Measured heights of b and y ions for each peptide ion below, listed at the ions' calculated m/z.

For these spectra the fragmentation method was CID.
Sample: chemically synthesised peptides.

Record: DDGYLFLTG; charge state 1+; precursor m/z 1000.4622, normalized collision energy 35
437.239 1 y4
550.324 2 y5
564.230 2 b5
711.298 14 b6
713.387 2 y6
770.408 1 y7
824.383 41 b7
885.435 1 y8
925.430 100 b8

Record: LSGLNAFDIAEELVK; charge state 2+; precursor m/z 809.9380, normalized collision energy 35
246.181 2 y2
258.145 4 b3
359.265 5 y3
371.229 5 b4
458.753 2 y8++
485.272 7 b5
488.308 13 y4
556.309 10 b6
617.350 17 y5
624.827 2 y11++
681.369 1 y12++
688.388 50 y6
703.377 7 b7
709.880 5 y13++
753.396 8 y14++
801.472 33 y7
818.404 4 b8
916.499 69 y8
931.488 7 b9
1002.525 4 b10
1063.567 100 y9
1131.568 4 b11
1134.604 47 y10
1248.647 58 y11
1260.611 4 b12
1361.731 3 y12
1373.695 3 b13
1418.753 6 y13
1472.763 4 b14

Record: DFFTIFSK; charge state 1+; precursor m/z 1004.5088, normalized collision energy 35
381.213 88 y3
410.171 23 b3
494.297 44 y4
511.219 49 b4
595.345 61 y5
624.303 28 b5
742.413 30 y6
771.371 23 b6
858.403 18 b7
889.482 100 y7